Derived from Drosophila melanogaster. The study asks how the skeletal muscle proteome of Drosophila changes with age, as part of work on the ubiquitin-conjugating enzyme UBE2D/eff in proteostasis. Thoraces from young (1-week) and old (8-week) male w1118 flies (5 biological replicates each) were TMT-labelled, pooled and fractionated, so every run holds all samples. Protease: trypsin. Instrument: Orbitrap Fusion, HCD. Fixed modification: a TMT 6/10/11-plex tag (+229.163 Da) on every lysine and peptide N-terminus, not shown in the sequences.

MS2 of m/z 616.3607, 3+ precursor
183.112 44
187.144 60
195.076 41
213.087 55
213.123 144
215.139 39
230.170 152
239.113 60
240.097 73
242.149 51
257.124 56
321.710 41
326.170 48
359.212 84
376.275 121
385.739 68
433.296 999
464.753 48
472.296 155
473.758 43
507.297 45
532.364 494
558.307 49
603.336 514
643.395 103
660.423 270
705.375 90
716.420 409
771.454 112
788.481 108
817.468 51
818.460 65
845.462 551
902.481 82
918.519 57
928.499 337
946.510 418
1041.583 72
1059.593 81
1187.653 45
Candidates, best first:
1. ELMLETLQQVGK: confident, 99%
Calculated monoisotopic mass: 1846.0640 Da
Error: -2.0 ppm
Matched intensity: 84%
Bonds covered: 11 of 11
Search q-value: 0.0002
Protein match: Msr-110, isoform C (Msr-110, Q8IQ63)
Protein positions: 104-115
Organism: Drosophila melanogaster
Peak labels:
- y1, 376.275
- y2, 433.296
- y3, 532.364
- y4, 660.423
- y5, 788.481
- b1, 359.212
- b2, 472.296
- b3, 603.336
- b4, 716.420
- b5, 845.462
- b6, 946.510
- b7, 1059.593
- b8, 1187.653
- y4-17, 643.395
- y5-17, 771.454
- b6-18, 928.499
- b7-18, 1041.583
- a5, 817.468
- a6, 918.519
- int TL-28, 187.144
- int TL, 215.139
- int LQ, 242.149
- int QQ, 257.124
- tag ion, 230.170